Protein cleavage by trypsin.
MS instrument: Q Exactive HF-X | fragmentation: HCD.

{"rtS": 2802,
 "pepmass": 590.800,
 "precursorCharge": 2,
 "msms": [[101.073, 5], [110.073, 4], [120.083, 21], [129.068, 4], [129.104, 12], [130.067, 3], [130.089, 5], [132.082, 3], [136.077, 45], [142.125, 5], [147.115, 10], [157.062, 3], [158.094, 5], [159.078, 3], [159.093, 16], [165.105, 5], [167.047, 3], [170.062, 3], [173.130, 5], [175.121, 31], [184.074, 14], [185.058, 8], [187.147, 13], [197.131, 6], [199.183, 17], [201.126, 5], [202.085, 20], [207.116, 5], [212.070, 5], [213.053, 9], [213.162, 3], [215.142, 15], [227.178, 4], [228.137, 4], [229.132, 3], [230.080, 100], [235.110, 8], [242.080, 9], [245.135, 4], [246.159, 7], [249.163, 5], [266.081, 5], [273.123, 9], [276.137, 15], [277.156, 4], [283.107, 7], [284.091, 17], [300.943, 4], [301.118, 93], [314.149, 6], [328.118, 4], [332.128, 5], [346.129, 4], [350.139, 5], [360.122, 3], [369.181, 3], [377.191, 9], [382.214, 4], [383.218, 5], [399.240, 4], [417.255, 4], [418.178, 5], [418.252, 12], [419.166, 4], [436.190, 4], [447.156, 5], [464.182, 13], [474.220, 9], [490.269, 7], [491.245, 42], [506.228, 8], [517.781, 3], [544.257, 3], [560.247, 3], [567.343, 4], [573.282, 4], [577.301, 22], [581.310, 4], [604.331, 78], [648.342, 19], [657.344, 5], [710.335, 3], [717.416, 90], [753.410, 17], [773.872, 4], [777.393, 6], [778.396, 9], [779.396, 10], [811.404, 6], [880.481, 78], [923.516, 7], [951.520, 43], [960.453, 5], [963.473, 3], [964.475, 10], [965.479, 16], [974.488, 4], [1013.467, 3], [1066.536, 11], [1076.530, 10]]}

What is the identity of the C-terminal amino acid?
It is arginine (R).

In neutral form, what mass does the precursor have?
1179.585 Da, obtained as 2 × (m/z − 1.00728).

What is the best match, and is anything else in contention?
1. NDAYLINMAR (99%)

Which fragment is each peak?
136.08 [Imm-Y] | 158.09 [y1-NH3+] | 175.12 [y1+] | 199.18 [int(LI-CO)] | 202.09 [a2+] | 207.12 [int(AY-CO)] | 212.07 [b2-H2O+] | 213.05 [b2-NH3+] | 227.18 [int(LI)] | 228.14 [int(IN)] | 229.13 [y2-NH3+] | 230.08 [b2+] | 235.11 [int(AY)] | 246.16 [y2+] | 249.16 [int(YL-CO)] | 273.12 [a3+] | 277.16 [int(YL)] | 283.11 [b3-H2O+] | 284.09 [b3-NH3+] | 301.12 [b3+] | 350.14 [int(DAY)] | 436.19 [a4+] | 447.16 [b4-NH3+] | 464.18 [b4+] | 474.22 [y4-NH3+] | 491.25 [y4+] | 560.25 [b5-NH3+] | 604.33 [y5+] | 717.42 [y6+] | 880.48 [y7+] | 951.52 [y8+]
Likely co-fragmented peptide: NKDWITSDYASLSDR/3 at m/z 590.95, with 490.27 [y4+] | 544.26 [b4+] | 577.30 [y5+] | 648.34 [y6+] | 657.34 [b5+] | 811.40 [y7+] | 960.45 [b8+] | 1013.47 [y9+]